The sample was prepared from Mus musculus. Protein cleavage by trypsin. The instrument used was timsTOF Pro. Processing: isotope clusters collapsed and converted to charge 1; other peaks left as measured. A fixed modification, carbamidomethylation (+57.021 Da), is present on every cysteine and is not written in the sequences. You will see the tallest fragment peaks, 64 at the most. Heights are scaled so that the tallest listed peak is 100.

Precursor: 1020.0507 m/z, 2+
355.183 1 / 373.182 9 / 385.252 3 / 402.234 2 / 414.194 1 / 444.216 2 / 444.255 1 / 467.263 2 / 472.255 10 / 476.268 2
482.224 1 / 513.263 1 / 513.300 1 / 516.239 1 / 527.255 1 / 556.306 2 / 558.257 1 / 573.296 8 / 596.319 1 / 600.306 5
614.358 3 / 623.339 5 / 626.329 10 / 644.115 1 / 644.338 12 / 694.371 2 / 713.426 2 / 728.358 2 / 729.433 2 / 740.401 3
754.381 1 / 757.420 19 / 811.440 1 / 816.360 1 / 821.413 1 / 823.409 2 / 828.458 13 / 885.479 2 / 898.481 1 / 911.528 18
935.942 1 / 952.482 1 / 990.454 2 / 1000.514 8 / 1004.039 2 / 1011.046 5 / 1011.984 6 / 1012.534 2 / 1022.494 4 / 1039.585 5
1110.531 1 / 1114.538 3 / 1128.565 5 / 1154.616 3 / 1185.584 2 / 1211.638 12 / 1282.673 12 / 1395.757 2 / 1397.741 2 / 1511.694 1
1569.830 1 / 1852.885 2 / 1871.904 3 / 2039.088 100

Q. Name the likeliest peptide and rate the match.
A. {"PFQVTALAGDQPTVQTPLR": "99%"}

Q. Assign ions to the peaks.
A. 373.18 [b3] | 385.25 [y3] | 472.26 [b4] | 573.30 [b5] | 614.36 [y5] | 626.33 [b6-H2O] | 644.34 [b6] | 713.43 [y6] | 740.40 [b7-NH3] | 757.42 [b7] | 811.44 [b8-NH3] | 828.46 [b8] | 885.48 [b9] | 911.53 [y8] | 1000.51 [b10] | 1011.05 [prec-H2O 2+] | 1039.59 [y9] | 1128.57 [b11] | 1154.62 [y10] | 1211.64 [y11] | 1282.67 [y12] | 1395.76 [y13] | 2039.09 [prec]

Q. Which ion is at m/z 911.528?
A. For m/z 911.528, the assignment is y8: the last 8 residues (PTVQTPLR), charge 1+.